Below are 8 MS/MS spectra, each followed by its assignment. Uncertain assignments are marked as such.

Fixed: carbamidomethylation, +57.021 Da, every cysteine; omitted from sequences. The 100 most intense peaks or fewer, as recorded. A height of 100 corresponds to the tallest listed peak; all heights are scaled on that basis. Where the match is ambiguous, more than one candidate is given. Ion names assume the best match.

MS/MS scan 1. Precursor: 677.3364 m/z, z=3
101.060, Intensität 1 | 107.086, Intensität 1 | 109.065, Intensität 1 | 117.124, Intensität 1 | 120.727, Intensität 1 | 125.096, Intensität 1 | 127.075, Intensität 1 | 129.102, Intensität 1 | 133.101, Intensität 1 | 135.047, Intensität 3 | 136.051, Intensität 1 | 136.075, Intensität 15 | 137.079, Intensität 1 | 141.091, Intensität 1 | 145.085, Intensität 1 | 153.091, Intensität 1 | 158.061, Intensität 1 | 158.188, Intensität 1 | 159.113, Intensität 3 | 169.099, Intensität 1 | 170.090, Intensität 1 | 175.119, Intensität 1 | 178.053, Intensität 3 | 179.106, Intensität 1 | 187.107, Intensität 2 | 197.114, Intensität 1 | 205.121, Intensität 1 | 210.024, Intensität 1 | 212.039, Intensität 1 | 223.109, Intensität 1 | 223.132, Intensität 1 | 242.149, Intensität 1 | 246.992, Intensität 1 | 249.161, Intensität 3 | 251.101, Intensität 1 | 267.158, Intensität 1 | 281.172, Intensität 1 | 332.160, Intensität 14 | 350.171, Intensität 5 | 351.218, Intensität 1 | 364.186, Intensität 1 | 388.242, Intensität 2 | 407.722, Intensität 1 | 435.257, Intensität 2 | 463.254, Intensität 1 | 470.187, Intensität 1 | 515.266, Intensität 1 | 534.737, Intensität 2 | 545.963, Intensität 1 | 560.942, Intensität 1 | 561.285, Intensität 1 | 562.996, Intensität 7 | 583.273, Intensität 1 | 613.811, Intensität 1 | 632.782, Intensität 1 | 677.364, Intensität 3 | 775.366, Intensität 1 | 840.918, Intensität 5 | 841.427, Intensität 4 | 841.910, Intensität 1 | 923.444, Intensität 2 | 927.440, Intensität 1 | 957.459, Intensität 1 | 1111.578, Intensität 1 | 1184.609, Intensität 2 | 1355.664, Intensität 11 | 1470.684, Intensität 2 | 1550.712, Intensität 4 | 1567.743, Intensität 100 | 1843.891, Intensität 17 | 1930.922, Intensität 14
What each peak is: [(175.119, "y1 +R"), (388.242, "y3 +GR"), (613.811, "y11++"), (1355.664, "y12 +E"), (1470.684, "y13 +D"), (1567.743, "y14 +P"), (840.918, "y15++ +I"), (1843.891, "y16 +Y"), (1930.922, "y17 +S"), (187.107, "b2 +VS"), (350.171, "b3 +Y"), (463.254, "b4 +I"), (1550.712, "y14-NH3"), (775.366, "y14-H2O++"), (957.459, "y17-NH3++"), (169.099, "b2-H2O"), (332.160, "b3-H2O"), (159.113, "a2"), (435.257, "a4"), (223.109, "int SY-CO"), (242.149, "int QI"), (251.101, "int SY"), (364.186, "int SYI"), (470.187, "int PDEQ"), (583.273, "int PDEQI"), (136.075, "imm Y"), (137.079, "imm Y isotope"), (841.427, "y15++ isotope")]
Plausible peptides:
- VSYIPDEQIAQGPEN(deam)GRR (80%)

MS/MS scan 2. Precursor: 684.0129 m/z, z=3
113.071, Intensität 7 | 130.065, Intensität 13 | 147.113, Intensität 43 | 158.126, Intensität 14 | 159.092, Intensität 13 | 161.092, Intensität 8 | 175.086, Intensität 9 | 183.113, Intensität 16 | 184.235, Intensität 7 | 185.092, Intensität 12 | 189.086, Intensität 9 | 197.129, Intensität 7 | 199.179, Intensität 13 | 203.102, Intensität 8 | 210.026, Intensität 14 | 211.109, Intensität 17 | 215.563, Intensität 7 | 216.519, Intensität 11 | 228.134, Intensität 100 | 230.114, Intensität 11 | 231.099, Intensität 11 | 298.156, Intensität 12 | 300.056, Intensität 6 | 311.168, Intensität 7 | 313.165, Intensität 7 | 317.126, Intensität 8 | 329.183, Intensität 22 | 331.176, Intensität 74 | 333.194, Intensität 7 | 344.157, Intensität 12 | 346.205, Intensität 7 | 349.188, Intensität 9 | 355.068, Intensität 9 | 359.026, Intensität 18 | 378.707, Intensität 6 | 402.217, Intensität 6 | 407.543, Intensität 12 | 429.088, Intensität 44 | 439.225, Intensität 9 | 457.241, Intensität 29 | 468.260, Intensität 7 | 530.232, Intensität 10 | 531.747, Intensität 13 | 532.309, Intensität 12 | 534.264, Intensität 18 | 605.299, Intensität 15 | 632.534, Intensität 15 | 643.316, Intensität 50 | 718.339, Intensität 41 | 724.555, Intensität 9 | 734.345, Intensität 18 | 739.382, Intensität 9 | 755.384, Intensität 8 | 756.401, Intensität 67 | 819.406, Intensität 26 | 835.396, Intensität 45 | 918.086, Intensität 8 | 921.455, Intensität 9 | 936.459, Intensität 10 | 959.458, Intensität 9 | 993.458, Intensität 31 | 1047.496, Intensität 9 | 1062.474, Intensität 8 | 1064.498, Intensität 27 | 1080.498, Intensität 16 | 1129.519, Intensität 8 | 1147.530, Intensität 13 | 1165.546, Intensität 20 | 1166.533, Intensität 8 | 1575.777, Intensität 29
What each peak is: [(147.113, "y1 +K"), (349.188, "y2 +W(ox)"), (534.264, "y4 +NA"), (605.299, "y5 +A"), (734.345, "y6 +E"), (835.396, "y7 +T"), (936.459, "y8 +T"), (993.458, "y9 +G"), (1080.498, "y10 +S"), (228.134, "b2 +IN"), (329.183, "b3 +T"), (457.241, "b4 +Q"), (643.316, "b5 +W"), (756.401, "b6 +L"), (331.176, "y2-H2O"), (1062.474, "y10-H2O"), (531.747, "y10-H2O++"), (1575.777, "y14-H2O"), (211.109, "b2-NH3"), (311.168, "b3-H2O"), (439.225, "b4-H2O"), (739.382, "b6-NH3"), (161.092, "int TS-CO"), (185.092, "int TT-H2O"), (189.086, "int TS"), (203.102, "int TT"), (230.114, "int TQ"), (231.099, "int TE"), (344.157, "int NTQ"), (530.232, "int NTQW"), (159.092, "imm W")]
Plausible peptides:
- INTQWLLTSGTTEANAW(ox)K (75%)

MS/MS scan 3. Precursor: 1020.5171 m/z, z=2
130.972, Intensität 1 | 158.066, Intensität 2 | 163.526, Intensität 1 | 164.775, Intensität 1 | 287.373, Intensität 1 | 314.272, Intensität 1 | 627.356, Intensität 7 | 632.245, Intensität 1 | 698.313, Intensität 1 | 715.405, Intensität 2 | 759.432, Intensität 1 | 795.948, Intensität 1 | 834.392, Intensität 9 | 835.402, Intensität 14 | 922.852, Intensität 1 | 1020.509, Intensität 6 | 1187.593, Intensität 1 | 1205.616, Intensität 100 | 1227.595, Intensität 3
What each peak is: [(834.392, "y8"), (1205.616, "b12"), (1187.593, "y12-H2O"), (835.402, "y8 isotope")]
Plausible peptides:
- MTKGITMATAKAVAAGNSCR isolated at M+1 (40%)

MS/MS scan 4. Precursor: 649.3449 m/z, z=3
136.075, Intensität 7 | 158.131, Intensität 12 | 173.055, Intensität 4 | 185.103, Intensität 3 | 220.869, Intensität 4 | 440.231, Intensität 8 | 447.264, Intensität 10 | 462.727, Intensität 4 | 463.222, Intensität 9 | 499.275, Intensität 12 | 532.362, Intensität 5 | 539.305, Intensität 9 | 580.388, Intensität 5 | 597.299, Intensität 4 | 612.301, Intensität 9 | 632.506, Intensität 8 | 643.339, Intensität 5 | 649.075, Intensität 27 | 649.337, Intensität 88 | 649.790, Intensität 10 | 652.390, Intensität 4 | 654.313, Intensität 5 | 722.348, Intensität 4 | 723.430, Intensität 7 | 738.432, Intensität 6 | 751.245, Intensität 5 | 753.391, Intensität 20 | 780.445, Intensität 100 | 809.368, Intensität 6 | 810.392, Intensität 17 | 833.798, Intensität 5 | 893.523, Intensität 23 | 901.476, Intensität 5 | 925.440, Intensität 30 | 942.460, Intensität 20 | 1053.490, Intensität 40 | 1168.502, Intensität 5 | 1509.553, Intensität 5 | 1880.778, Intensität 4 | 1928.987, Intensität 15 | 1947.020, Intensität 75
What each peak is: [(440.231, "y3 +HQR"), (539.305, "y4 +V"), (652.390, "y5 +L"), (723.430, "y6 +A"), (780.445, "y7 +G"), (893.523, "y8 +L"), (447.264, "y8++"), (597.299, "b5"), (654.313, "b6 +G"), (753.391, "b7 +V"), (925.440, "b9 +GN(deam)"), (463.222, "b9++"), (1053.490, "b10 +Q"), (612.301, "b12++ +LG"), (643.339, "p-H2O+++"), (173.055, "int DG")]
Plausible peptides:
- RPLDDGVGN(deam)QLGALVHQR (95%)

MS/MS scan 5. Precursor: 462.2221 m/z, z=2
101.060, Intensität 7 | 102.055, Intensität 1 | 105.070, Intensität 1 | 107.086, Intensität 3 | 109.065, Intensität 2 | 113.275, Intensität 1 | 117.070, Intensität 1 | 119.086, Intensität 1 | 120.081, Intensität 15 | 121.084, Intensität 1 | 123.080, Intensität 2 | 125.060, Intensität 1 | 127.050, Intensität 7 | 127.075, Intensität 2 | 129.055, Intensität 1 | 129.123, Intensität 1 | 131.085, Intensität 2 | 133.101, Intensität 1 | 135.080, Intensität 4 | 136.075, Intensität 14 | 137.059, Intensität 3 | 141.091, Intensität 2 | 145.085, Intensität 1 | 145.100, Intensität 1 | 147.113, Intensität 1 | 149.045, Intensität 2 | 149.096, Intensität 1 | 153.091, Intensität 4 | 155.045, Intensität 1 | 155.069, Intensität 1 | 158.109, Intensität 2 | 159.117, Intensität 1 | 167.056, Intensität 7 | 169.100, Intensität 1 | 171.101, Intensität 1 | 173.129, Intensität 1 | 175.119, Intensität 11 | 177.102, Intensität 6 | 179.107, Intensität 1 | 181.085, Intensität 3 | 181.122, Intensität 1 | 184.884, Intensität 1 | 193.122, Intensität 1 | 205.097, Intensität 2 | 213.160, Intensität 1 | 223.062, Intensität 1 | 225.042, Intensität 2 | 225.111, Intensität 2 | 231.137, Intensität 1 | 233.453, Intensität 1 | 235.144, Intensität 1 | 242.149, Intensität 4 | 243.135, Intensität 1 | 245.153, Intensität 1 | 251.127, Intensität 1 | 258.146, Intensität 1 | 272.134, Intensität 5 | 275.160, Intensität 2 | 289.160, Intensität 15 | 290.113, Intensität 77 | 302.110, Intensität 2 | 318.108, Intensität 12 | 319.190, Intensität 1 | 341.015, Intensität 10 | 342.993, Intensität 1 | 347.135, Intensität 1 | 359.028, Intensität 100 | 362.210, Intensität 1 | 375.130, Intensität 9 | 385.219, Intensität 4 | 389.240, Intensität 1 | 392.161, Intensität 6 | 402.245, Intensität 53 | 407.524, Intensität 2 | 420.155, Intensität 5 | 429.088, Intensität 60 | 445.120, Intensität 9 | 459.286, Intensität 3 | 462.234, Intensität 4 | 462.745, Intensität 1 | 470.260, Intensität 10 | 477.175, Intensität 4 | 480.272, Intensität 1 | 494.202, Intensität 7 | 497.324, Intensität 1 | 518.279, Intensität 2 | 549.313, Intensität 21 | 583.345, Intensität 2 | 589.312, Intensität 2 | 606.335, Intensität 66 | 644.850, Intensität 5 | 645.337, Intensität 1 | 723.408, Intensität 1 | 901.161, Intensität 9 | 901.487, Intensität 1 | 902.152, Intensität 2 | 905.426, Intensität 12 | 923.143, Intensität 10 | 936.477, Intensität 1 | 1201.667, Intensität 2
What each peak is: [(175.119, "y1 +R"), (289.160, "y2 +N"), (402.245, "y3 +I"), (549.313, "y4 +F"), (275.160, "y4++"), (606.335, "y5 +G"), (155.045, "b2 +N(-nh3)G"), (318.108, "b3 +Y"), (375.130, "b4 +G"), (272.134, "y2-NH3"), (385.219, "y3-NH3"), (589.312, "y5-NH3"), (127.050, "a2"), (290.113, "a3"), (347.135, "a4"), (177.102, "int GF-CO"), (205.097, "int GF"), (120.081, "imm F"), (136.075, "imm Y"), (121.084, "imm F isotope")]
Plausible peptides:
- N(-nh3)GYGFINR (70%)

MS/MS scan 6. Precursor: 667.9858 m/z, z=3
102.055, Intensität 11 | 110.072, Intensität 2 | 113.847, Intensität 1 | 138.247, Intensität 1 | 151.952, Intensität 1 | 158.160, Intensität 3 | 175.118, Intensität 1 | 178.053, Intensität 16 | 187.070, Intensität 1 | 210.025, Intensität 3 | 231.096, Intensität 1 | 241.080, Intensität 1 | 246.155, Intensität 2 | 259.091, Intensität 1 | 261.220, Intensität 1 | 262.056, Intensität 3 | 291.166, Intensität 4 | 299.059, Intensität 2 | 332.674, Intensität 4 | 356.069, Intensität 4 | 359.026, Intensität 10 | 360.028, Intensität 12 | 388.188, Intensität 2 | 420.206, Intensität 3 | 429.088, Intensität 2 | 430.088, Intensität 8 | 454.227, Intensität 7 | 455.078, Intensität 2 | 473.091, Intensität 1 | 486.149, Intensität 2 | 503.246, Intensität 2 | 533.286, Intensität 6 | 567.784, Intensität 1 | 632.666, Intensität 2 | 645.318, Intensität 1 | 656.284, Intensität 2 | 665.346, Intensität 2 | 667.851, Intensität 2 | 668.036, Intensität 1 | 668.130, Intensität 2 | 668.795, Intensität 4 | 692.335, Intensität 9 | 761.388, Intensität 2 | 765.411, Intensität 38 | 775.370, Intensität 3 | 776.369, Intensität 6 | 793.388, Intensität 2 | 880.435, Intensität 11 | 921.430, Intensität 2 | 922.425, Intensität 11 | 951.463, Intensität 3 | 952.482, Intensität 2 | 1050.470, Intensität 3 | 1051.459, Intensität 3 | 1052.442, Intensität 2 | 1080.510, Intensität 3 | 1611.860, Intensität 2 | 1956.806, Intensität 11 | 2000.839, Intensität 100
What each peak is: [(291.166, "y3 +SGK"), (454.227, "y4 +Y"), (765.411, "y7 +PTI"), (880.435, "y8 +D"), (951.463, "y9 +A"), (1080.510, "y10 +E"), (692.335, "b7"), (793.388, "b8 +T"), (922.425, "b9 +E"), (1051.459, "b10 +E"), (775.370, "b8-H2O"), (776.369, "b8-NH3"), (388.188, "b8-H2O++"), (102.055, "imm E"), (110.072, "imm H")]
Plausible peptides:
- THSVN(-nh3)GITEEADPTIYSGK (35%)

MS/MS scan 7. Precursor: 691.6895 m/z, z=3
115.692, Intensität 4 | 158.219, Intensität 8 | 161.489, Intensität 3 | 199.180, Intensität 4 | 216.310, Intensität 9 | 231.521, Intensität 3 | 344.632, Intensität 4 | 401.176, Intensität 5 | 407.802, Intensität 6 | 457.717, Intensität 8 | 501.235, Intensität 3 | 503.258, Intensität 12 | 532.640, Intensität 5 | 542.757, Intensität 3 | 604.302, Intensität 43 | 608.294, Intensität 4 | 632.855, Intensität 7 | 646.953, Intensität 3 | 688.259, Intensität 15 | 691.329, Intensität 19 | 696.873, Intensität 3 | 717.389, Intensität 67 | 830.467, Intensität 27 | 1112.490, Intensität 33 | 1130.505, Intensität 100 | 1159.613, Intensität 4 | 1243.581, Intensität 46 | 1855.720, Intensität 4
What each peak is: [(503.258, "y4"), (604.302, "y5 +T"), (717.389, "y6 +L"), (830.467, "y7 +I"), (1159.613, "y10 +SEL"), (688.259, "b6"), (344.632, "b6++"), (401.176, "b7++ +I"), (457.717, "b8++ +I"), (501.235, "b9++ +S"), (1130.505, "b10 +E"), (1243.581, "b11 +L"), (1112.490, "b10-H2O")]
Plausible peptides:
- CQ(-nh3)HAAHIISELILTAQER (70%)

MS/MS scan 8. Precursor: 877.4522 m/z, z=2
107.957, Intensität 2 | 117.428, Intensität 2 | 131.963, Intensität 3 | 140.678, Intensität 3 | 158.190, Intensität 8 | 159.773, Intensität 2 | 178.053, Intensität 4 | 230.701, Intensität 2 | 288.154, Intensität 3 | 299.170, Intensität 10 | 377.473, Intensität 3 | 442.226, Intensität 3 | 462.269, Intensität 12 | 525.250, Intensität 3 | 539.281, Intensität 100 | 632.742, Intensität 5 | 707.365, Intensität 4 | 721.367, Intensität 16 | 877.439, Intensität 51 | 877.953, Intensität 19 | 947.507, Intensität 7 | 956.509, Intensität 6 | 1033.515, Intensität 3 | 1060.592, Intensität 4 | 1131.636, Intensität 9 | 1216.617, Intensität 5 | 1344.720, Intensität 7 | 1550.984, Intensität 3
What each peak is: [(288.154, "y3 +PAT"), (442.226, "y5 +PG"), (539.281, "y6 +P"), (707.365, "y8 +PA"), (1033.515, "y12"), (525.250, "b6"), (721.367, "b8 +PV"), (462.269, "int PPAPV")]
Plausible peptides:
- GAMPPAPVPAGTPAPPGPAT (90%)

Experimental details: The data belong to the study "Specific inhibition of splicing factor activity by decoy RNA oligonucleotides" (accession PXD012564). Sampled organism(s): Homo sapiens. Protein digestion was performed with trypsin. The instrument was Q Exactive. Fragment m/z values are singly charged equivalents where a charge could be assigned, and as recorded otherwise.